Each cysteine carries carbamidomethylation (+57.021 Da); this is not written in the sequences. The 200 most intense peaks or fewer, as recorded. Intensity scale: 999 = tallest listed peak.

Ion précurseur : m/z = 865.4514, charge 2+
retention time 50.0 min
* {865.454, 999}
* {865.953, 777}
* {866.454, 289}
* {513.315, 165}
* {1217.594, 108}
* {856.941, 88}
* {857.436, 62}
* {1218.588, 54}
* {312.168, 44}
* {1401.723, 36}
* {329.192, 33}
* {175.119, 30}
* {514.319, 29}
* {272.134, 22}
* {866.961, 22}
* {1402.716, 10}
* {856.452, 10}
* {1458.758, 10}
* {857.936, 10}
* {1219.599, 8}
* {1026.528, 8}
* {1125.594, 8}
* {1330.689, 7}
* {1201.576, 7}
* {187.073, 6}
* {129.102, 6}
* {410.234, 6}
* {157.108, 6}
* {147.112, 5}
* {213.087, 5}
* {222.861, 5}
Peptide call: RDVAYVGNNIDLAPGR
Confidence: very likely, 90%
PTMs: none
Formula: C74H120N24O24
Calculated monoisotopic mass: 1728.8907 Da
Error: -1.4 ppm
Share of listed intensity explained: 99%
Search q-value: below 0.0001
Taxon: Paracoccus denitrificans
Stretches of unproven order: R1-D2, V3-Y5, G7-D11, P14-G15
Peak labels: {"157.108": "y1-H2O", "175.119": "y1", "272.134": "b2", "312.168": "y3-NH3", "329.192": "y3", "513.315": "y5", "514.319": "y5 isotope", "856.452": "p-H2O++", "856.941": "p-NH3++", "857.436": "p-NH3++ isotope", "857.936": "p-NH3++ 2nd isotope", "865.454": "p++", "865.953": "p++ isotope", "866.454": "p++ 2nd isotope", "866.961": "p++ 3rd isotope", "1026.528": "y10", "1125.594": "y11", "1217.594": "b11", "1218.588": "b11 isotope", "1219.599": "b11 2nd isotope", "1330.689": "b12", "1401.723": "b13", "1402.716": "b13 isotope", "1458.758": "y14"}

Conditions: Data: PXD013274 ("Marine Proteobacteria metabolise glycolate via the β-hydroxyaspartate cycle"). Species of origin: Paracoccus denitrificans PD1222. The sample: strain: PD1222; material: cells; time: mid-exponential phase; extract: SDS lysate, tryptic peptides (SP3). The proteins were cleaved with trypsin. The mass spectrometer was Q Exactive.